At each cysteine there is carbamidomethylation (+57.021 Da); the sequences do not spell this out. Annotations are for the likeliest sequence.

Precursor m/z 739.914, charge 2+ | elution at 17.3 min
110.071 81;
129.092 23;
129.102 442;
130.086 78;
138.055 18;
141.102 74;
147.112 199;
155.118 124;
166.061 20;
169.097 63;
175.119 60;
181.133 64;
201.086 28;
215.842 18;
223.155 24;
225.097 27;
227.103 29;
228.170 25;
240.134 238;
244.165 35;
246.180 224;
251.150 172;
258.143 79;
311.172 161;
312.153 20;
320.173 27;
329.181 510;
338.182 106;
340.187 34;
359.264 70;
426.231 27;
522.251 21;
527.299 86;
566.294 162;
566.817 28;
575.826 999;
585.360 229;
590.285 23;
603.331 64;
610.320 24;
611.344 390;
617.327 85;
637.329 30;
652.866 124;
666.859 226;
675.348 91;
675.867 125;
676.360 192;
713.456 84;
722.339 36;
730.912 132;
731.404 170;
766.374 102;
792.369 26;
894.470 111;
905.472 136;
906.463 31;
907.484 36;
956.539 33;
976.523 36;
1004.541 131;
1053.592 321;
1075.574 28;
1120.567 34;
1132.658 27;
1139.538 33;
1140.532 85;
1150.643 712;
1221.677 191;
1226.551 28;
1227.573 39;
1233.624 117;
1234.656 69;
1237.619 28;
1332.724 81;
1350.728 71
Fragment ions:
147.112: y1
246.180: y2
359.264: y3
585.360: y5
713.456: y6
956.539: y8
1053.592: y9
527.299: y9++
1150.643: y10
575.826: y10++
1221.677: y11
611.344: y11++
1350.728: y12
675.867: y12++
258.143: b2
329.181: b3
426.231: b4
637.329: b6
766.374: b7
894.470: b8
1120.567: b10
617.327: b11++
1332.724: b12
666.859: b12++
129.102: y1-H2O
130.086: y1-NH3
228.170: y2-H2O
566.817: y10-H2O++
240.134: b2-H2O
311.172: b3-H2O
312.153: b3-NH3
730.912: prec-H2O++
731.404: prec-NH3++
141.102: int. AP-CO
169.097: int. AP
201.086: int. EA
227.103: int. PE
340.187: int. PEI
566.294: int. PPNEK
Call: KEAPPNEKPEIVK (prob. 0.99)
Modifications: none
Intensity explained: 75%
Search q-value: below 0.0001
Source protein: 40S ribosomal protein S15 (100113507, A0A7M7LL64)
Residues: 67-79
Observed mass: 1477.813 Da
Residues the ladder does not order: P9-E10

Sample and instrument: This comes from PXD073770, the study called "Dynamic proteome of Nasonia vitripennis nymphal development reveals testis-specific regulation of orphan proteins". Species of origin: Nasonia vitripennis. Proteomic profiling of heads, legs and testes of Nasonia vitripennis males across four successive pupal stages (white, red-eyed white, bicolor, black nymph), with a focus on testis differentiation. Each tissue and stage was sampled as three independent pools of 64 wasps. Cleavage enzyme: trypsin. MS/MS acquired on Q Exactive HF.